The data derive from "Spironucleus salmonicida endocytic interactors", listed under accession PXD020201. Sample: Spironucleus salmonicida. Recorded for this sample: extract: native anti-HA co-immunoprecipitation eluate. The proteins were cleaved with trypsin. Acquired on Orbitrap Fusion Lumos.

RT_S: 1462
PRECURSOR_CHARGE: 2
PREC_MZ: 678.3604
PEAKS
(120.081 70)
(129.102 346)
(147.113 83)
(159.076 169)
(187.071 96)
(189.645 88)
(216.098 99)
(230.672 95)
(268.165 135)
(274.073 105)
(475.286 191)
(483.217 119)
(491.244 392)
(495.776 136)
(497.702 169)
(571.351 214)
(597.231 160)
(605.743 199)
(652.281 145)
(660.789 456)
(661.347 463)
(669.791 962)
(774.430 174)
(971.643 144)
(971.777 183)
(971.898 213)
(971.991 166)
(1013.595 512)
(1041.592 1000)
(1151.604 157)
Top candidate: DAQPAVLGEISQK
Confidence: 99%
Modified residues: none
Molecular formula: C58H98N16O21
Mass error: -2.2 ppm
Bonds covered: 7 of 12
Protein match: Uncharacterized protein (SS50377_13498, V6LZX8)
Location: 227-239
Precursor neutral mass: 1354.706 Da
Stretches of unproven order: D1-A2, P4-A5, G8-E9, I10-Q12
Fragment matches: 129.102 [y1-18] | 147.113 [y1] | 159.076 [a2] | 187.071 [b2] | 268.165 [int. PAV] | 475.286 [y4] | 483.217 [b5] | 661.347 [y6] | 774.430 [y7] | 1041.592 [y10]